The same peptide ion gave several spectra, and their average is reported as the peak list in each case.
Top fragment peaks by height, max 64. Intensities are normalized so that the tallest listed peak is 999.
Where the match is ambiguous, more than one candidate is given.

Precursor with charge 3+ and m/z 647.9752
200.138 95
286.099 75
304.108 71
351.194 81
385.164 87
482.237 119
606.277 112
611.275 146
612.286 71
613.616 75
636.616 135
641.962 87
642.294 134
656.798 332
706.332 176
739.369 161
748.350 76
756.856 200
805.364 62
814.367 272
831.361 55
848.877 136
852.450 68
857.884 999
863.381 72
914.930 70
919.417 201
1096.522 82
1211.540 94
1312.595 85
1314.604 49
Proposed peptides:
1. NLSDTVTDDELKEMFGK (99%)
PTMs: none | Cleavages seen: 12 of 16 | Residues whose order the peaks leave open: N1-L2, D9-E10, F15-K17
Annotated peaks:
200.138 → a2
286.099 → int(SDT-H2O)
304.108 → int(SDT)
351.194 → y3
482.237 → y4
606.277 → y10²⁺
611.275 → y5
612.286 → b6-H2O
641.962 → precursor-H2O³⁺
642.294 → precursor-NH3³⁺
656.798 → y11²⁺
706.332 → y12²⁺
739.369 → y6
748.350 → y13-NH3²⁺
756.856 → y13²⁺
805.364 → y14-H2O²⁺
814.367 → y14²⁺
848.877 → y15-H2O²⁺
852.450 → y7
857.884 → y15²⁺
1096.522 → y9
1211.540 → y10
1312.595 → y11
1314.604 → b12-NH3

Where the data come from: Sample from Zea mays. Note that fragmentation was by CID.